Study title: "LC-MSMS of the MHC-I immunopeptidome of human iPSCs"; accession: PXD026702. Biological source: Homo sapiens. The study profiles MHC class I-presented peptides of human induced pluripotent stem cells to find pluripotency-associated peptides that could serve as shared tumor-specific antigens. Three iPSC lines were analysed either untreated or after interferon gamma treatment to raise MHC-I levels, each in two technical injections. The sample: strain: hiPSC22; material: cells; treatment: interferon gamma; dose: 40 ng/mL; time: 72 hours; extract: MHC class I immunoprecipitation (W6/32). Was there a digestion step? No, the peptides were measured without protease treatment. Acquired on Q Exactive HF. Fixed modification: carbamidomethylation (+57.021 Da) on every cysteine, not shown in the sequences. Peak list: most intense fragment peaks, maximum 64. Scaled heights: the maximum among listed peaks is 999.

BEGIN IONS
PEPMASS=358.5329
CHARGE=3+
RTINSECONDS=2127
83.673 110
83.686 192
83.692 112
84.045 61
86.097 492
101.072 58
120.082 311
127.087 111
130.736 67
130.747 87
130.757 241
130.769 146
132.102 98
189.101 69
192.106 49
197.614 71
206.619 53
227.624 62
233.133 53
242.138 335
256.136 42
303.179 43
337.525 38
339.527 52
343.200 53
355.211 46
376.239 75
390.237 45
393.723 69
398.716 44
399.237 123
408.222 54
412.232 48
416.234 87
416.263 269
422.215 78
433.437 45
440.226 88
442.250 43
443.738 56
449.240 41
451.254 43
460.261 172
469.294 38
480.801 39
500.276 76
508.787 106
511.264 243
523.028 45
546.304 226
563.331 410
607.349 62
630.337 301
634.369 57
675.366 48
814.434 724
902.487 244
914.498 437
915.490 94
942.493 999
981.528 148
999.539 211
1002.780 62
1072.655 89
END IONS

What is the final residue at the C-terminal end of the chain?
L/I, that is, leucine or isoleucine.

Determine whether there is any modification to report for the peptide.
No modification to report.

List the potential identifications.
GPREAFRQL
Assignment confidence: 99%
Could also be: none

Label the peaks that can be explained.
132.102 (y1), 416.263 (y3), 563.331 (y4), 634.369 (y5), 460.261 (y7²⁺), 508.787 (y8²⁺), 339.527 (y8³⁺), 440.226 (b4), 511.264 (b5), 256.136 (b5²⁺), 814.434 (b7), 942.493 (b8), 399.237 (y3-NH3), 546.304 (y4-NH3), 902.487 (y7-NH3), 451.254 (y7-H2O²⁺), 999.539 (y8-NH3), 500.276 (y8-NH3²⁺), 422.215 (b4-H2O), 398.716 (b7-H2O²⁺), 127.087 (a2), 412.232 (a4), 914.498 (a8), 84.045 (immonium E-H2O), 86.097 (immonium L/I), 101.072 (immonium Q), 120.082 (immonium F)